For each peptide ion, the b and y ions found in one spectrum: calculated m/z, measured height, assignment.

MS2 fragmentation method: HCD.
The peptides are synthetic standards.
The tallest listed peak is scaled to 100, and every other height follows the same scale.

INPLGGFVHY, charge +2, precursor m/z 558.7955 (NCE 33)
182.081 61 y1
228.134 59 b2
319.140 87 y2
325.187 12 b3
418.208 12 y3
445.232 95 y8^2+
622.298 15 y5
679.320 100 y6
792.404 52 y7
889.457 98 y8

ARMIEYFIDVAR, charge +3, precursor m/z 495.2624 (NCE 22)
175.119 3 y1
230.629 1 y4^2+
246.156 5 y2
287.171 21 y5^2+
301.160 4 b5^2+
345.224 18 y3
360.706 12 y6^2+
382.692 8 b6^2+
442.237 16 y7^2+
456.226 22 b7^2+
460.251 100 y4
472.270 6 b4
512.768 4 b8^2+
570.281 2 b9^2+
573.336 74 y5
601.313 28 b5
720.404 19 y6
764.376 61 b6
883.467 7 y7
911.444 56 b7
1139.555 2 b9

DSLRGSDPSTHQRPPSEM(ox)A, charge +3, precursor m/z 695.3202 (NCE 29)
237.090 5 y2
472.251 1 b4
534.748 10 y9^2+
577.265 3 b11^2+
585.272 5 y10^2+
616.305 6 b6
628.788 2 y11^2+
641.295 5 b12^2+
647.271 10 y6
677.314 93 y12^2+
719.345 11 b13^2+
731.332 100 b7
803.372 6 y7
859.914 1 b16^2+
915.417 2 b9
924.435 7 b17^2+
931.430 8 y8
1016.464 3 b10
1068.489 2 y9

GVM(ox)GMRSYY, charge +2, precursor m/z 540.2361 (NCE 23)
157.097 21 b2
182.081 31 y1
304.133 23 b3
345.145 6 y2
361.154 2 b4
368.167 1 b7^2+
432.177 4 y3
449.699 14 b8^2+
462.191 100 y7^2+
492.194 3 b5
511.725 6 y8^2+
588.278 10 y4
648.296 5 b6
719.318 6 y5
735.328 9 b7
776.340 62 y6
898.391 34 b8
923.375 55 y7

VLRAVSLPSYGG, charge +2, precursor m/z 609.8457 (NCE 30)
133.061 7 y2
213.160 2 b2
296.124 27 y3
369.261 3 b3
370.245 3 b7^2+
383.156 3 y4
418.771 6 b8^2+
462.287 3 b9^2+
480.209 48 y5
503.769 2 y10^2+
539.366 13 b5
572.330 1 b11^2+
593.293 3 y6
626.398 13 b6
739.482 100 b7
923.567 52 b9
1006.532 3 y10
1086.631 5 b10

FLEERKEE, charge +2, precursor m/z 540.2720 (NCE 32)
148.060 4 y1
261.160 15 b2
390.202 3 b3
410.196 7 y6^2+
466.745 35 b7^2+
561.299 9 y4
690.342 22 y5
803.441 8 b6
819.384 100 y6
932.468 33 y7

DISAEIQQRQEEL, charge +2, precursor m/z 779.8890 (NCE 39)
132.102 32 y1
229.118 100 b2
316.150 36 b3
387.187 14 b4
516.230 23 b5
674.347 41 y5
802.405 41 y6
930.464 95 y7
1041.532 14 b9
1043.548 59 y8
1172.591 36 y9
1243.628 18 y10
1330.660 27 y11

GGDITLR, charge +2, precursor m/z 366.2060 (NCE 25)
115.050 15 b2
175.119 14 y1
230.077 26 b3
251.671 4 y4^2+
288.203 14 y2
343.161 1 b4
389.251 100 y3
502.335 35 y4
617.362 25 y5

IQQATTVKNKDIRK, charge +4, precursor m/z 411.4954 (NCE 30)
147.113 17 y1
208.653 30 y3^2+
242.150 43 b2
266.166 10 y4^2+
303.214 12 y2
330.214 10 y5^2+
367.896 7 y9^3+
370.208 18 b3
387.235 35 y6^2+
401.579 17 y10^3+
416.298 100 y3
425.258 13 y11^3+
441.246 10 b4
451.283 68 y7^2+
467.944 5 y12^3+
499.623 38 b13^3+
500.817 53 y8^2+
510.630 2 y13^3+
531.325 50 y4
551.341 85 y9^2+
601.864 77 y10^2+
614.338 3 b11^2+
637.383 68 y11^2+
659.420 20 y5
701.412 5 y12^2+
773.463 38 y6
901.558 12 y7
1000.626 2 y8